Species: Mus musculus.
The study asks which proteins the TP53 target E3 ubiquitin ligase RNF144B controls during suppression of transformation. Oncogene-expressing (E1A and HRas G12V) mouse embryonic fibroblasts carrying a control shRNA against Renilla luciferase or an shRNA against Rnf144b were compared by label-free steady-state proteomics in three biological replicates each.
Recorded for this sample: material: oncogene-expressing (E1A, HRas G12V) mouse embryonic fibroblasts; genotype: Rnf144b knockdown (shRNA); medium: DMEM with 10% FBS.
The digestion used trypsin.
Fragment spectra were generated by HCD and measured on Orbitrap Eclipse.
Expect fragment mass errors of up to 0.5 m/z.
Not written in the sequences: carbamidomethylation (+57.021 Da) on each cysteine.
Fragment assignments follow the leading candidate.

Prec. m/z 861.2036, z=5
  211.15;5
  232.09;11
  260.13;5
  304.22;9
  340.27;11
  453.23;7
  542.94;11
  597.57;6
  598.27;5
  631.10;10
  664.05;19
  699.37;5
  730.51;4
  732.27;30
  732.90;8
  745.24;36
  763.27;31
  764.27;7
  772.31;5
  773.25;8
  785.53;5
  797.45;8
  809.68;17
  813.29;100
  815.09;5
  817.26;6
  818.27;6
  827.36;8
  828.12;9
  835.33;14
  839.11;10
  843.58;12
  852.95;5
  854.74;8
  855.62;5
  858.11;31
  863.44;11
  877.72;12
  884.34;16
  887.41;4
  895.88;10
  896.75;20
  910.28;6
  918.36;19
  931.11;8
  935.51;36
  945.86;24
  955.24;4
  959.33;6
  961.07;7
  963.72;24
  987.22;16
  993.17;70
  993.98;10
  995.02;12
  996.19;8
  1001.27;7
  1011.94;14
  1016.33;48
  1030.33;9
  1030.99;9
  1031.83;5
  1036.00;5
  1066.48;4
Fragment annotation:
ion	m/z
y2	304.22
y7	785.53
y13^2	763.27
y15^2	895.88
y17^2	995.02
y24^3	884.34
y27^3	993.17
b3	340.27
b4	453.23
b11^2	664.05
Proposed sequence: [+42.0106]-AEPLLTEHQHQPQTSNCTGAAVVHEEHTSERPPSAEER (0.90)
Mods: acetylation on the N-terminus
Molecular formula: C178H277N57O66S
Calculated mass: 4300.9792 Da
Mass error: +0.6 ppm
Explained intensity: 21%
From protein: Protein HEXIM1 (Hexim1, Q8R409)
Measured neutral mass: 4300.982 Da
Residues the ladder does not order: A1-P3, L5-Q11, P12-T14, S15-A21, H24-E25, E26-R31, P32-E36, E37-R38